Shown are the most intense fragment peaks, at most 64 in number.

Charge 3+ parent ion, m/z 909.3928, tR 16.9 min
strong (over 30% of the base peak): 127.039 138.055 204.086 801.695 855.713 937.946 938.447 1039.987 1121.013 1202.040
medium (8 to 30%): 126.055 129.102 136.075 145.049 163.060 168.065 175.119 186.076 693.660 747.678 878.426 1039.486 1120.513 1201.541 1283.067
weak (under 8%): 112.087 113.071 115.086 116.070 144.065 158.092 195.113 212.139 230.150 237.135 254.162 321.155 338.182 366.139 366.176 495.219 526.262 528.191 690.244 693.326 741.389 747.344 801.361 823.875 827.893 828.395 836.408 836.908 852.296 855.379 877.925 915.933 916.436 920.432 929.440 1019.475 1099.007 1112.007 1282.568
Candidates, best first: {"TKPREEQYN(HexNAc2Hex4)STYR": "90%"}
Molecular formula: C111H176N24O55; Error: -5.4 ppm; Matched intensity: 46%; Cleavages seen: 5 of 12; Precursor neutral mass: 2725.157 Da; Stretches of unproven order: T1-K2, P3-E6, Q7-N9, S10-T11
Peak labels: 112.087 [Imm-R-NH3], 136.075 [Imm-Y], 138.055 [oxonium HexNAc fragment], 144.065 [oxonium HexNAc fragment], 158.092 [y(1)-NH3], 168.065 [oxonium HexNAc-2H2O], 175.119 [y(1)], 186.076 [oxonium HexNAc-H2O], 204.086 [oxonium HexNAc], 212.139 [b(2)-H2O], 230.150 [b(2)], 321.155 [y(2)-NH3], 338.182 [y(2)], 366.139 [oxonium HexHexNAc], 526.262 [y(4)], 528.191 [oxonium Hex2HexNAc], 693.326 [Y2³⁺], 741.389 [b(6)], 747.344 [Y3³⁺], 801.361 [Y4³⁺], 836.408 [Y0²⁺], 836.908 [Y0²⁺+i], 855.379 [Y5³⁺], 937.946 [Y1²⁺], 938.447 [Y1²⁺+i], 1039.486 [Y2²⁺], 1120.513 [Y3²⁺], 1201.541 [Y4²⁺], 1282.568 [Y5²⁺]

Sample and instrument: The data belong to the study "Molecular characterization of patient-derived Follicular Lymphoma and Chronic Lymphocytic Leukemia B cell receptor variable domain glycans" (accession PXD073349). Sample from Homo sapiens. Conditions of this sample: material: B cell receptor immunoglobulin (gel band); isotype: IgG. Enzyme used for proteolysis: trypsin. Measurements were performed with Orbitrap Exploris 480 as the instrument.